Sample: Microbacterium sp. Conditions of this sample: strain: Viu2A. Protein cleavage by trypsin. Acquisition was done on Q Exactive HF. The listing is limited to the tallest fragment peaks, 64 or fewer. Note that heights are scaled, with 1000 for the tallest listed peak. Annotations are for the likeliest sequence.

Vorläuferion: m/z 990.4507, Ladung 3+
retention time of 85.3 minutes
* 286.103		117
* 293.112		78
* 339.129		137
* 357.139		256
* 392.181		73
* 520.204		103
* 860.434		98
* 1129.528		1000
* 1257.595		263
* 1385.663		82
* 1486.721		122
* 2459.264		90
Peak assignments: y6 = 860.434; y9 = 1129.528; y10 = 1257.595; y11 = 1385.663; y12 = 1486.721; b3-H2O = 286.103; b4-H2O = 357.139; b5-H2O = 520.204; internal YE = 293.112; internal YEV = 392.181
Putative peptide: ESSAYEVEEDGSTVTKQPGDVFFYER 60% / other 40%
Observed mass: 2968.330 Da